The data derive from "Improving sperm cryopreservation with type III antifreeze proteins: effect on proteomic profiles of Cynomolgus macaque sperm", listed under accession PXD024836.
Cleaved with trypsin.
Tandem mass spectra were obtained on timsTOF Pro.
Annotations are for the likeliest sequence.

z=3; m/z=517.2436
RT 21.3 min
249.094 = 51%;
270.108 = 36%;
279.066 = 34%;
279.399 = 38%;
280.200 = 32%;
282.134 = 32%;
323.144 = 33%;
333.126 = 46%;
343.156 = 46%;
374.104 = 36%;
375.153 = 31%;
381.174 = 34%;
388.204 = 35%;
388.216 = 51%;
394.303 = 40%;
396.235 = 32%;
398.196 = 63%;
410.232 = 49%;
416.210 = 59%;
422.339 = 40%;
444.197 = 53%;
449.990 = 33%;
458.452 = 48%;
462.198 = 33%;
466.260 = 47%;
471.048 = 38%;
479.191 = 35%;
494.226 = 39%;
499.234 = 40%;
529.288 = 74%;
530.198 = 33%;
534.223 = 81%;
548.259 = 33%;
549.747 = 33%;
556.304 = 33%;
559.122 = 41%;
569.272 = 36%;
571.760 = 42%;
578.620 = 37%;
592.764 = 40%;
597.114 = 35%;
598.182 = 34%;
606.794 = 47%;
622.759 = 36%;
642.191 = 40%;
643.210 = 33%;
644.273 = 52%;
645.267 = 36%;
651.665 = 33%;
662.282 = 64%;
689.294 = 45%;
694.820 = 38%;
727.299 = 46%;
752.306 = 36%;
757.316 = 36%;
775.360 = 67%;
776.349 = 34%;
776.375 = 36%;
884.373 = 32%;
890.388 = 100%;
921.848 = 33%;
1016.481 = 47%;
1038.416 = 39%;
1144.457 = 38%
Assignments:
* 534.223 = y5
* 662.282 = y6 +Q
* 890.388 = y8 +DL
* 529.288 = b5
* 775.360 = b7 +MD
* 1016.481 = b9 +LQ
* 644.273 = y6-H2O
* 410.232 = b4-H2O
Sequence: LKGETMDLQHGSSF
Match confidence: probable
PTMs: none; Monoisotopic mass: 1548.7242 Da; Mass error: -9.8 ppm; Intensity explained: 20%; Bond coverage: 5 of 13; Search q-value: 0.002; Order not fixed by the main ion series: L1-T5, H10-F14